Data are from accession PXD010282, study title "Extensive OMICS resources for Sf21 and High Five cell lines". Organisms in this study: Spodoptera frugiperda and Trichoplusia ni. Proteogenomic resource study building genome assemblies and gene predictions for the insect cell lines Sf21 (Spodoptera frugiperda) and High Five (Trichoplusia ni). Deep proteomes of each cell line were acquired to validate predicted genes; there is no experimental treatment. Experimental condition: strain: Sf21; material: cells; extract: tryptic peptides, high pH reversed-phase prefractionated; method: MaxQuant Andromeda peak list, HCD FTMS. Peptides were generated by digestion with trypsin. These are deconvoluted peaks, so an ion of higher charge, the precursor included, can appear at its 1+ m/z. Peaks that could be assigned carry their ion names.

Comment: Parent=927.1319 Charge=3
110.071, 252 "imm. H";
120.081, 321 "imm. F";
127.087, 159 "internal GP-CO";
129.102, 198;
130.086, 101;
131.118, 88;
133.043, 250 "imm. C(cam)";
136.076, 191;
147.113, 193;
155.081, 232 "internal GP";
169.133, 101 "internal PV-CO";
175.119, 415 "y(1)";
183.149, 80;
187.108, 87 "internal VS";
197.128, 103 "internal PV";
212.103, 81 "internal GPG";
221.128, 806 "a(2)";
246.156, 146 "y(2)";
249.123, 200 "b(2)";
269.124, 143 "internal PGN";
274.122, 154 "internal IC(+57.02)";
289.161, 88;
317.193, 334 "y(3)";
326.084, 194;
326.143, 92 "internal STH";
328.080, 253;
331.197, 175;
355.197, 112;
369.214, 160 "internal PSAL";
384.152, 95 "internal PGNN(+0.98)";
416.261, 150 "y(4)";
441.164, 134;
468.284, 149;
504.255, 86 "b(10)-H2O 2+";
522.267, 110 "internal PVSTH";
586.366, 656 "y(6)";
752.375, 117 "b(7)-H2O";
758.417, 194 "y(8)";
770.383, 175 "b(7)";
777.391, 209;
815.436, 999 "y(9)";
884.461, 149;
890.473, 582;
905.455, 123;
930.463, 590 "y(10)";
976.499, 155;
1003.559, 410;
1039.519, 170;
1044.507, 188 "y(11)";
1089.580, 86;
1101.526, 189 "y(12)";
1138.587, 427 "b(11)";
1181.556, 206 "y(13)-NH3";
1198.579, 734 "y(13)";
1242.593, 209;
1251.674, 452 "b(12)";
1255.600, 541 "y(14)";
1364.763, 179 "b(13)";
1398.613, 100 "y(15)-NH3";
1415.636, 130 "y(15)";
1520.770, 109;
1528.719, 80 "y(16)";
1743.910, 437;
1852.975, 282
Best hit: TFPVSTHPSALIIC(+57.02)GPGNN(+0.98)GGDGLVAAR (99%)
Calculated mass: 2778.3759 Da
Cleavages seen: 17 of 27
Observed mass: 2778.374 Da
Order not shown by the fragments: T1-F2, P3-H7, P8-L11, G21-D22, G23-L24